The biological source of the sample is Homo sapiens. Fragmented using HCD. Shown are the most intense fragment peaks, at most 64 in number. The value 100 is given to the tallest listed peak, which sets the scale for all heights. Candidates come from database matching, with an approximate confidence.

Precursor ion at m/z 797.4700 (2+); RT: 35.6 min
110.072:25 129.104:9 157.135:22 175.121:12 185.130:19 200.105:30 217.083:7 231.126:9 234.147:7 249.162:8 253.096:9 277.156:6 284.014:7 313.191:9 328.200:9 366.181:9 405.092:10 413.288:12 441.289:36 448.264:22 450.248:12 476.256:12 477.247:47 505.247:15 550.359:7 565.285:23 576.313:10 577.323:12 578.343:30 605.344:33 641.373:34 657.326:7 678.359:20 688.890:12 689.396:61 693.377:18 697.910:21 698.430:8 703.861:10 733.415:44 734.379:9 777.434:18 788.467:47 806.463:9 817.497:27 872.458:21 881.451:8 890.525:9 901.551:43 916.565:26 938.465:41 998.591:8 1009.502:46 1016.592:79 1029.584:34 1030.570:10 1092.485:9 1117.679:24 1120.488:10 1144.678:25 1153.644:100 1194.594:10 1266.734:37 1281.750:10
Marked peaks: 175.12 y1; 477.25 y5; 576.31 y6; 689.40 y7; 788.47 y8; 901.55 y9; 1016.59 y10; 1153.64 y11; 577.32 y11++; 1266.73 y12; 697.91 y13++; 733.42 y14++; 550.36 b10-H2O++; 366.18 int(IHD); 110.07 immonium H
Proposed sequence: KAKIHDIVLVGGSTR
Confidence in the match: 90%
Modifications: none; Monoisotopic mass: 1592.9362 Da; Precursor error: -6.8 ppm; Matched intensity: 40%; From protein: Heat shock 70 kDa protein 1-like (HSPA1L, P34931); Residues: 330-344; Protein's organism: Homo sapiens; Precursor neutral mass: 1592.925 Da; Stretches of unproven order: G11-T14